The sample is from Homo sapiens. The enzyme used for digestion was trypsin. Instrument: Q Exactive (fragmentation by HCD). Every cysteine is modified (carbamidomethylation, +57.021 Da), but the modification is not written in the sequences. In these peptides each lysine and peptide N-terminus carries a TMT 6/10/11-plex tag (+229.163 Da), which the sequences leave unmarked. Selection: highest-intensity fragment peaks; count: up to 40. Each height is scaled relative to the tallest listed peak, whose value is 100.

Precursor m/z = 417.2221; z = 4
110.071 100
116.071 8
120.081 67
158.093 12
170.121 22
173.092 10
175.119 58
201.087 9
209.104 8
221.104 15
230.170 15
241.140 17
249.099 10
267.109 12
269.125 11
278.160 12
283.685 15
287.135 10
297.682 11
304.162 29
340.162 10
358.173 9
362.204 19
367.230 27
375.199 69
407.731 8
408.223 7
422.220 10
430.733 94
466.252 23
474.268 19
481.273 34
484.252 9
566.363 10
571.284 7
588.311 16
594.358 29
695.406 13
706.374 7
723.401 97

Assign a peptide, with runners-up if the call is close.
HNLEHAFNVAER (prob. 0.99)

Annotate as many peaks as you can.
110.071: imm. H, 723.401: b4, 430.733: b5++, 375.199: y3, 120.081: imm. F, 175.119: y1, 481.273: b2, 304.162: y2, 594.358: b3, 367.230: b1, 466.252: b6++, 362.204: b4++, 474.268: y4, 241.140: b2++, 588.311: y5, 230.170: intact tag, 695.406: a4, 267.109: int. EH, 158.093: y1-NH3, 297.682: b3++, 566.363: a3, 249.099: int. EH-H2O, 173.092: int. AE-CO, 422.220: b5-NH3++, 287.135: y2-NH3, 201.087: int. AE, 209.104: int. HA, 706.374: b4-NH3, 571.284: y5-NH3